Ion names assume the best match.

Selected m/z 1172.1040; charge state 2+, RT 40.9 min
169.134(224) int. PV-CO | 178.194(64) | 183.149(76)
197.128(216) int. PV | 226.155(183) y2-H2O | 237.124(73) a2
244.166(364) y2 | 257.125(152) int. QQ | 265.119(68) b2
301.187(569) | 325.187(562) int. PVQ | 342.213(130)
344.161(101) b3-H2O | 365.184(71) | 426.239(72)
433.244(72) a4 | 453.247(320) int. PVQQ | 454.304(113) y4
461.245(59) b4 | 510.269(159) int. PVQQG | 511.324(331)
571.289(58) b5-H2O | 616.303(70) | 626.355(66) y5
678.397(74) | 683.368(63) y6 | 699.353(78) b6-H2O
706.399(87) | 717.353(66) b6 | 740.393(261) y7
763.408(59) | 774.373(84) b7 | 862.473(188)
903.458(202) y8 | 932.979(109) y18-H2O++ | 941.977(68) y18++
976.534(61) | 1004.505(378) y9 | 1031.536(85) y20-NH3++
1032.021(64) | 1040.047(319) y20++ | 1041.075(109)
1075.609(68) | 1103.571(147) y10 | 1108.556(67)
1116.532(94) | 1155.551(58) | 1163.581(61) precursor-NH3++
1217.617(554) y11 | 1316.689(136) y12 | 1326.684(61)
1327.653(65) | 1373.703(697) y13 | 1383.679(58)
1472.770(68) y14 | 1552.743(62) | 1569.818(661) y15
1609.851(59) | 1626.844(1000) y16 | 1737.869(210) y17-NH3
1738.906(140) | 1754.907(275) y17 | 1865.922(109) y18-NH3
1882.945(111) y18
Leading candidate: YTPVQQGPVGVNVTYGGD[Carbamidomethyl]PIPK (confidence 0.55); alternatively something else (confidence 0.45)

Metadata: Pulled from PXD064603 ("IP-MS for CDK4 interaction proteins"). Sample species: Homo sapiens. Experimental condition: strain: HEK-293T; material: cells; genotype: Flag-CDK4 overexpression; treatment: anti-Flag immunoprecipitation; time: 48 h after transfection; extract: Flag M2-agarose pull-down, SDS-PAGE. The digestion used trypsin. The instrument in this experiment was Orbitrap Fusion Lumos; ions were fragmented by HCD.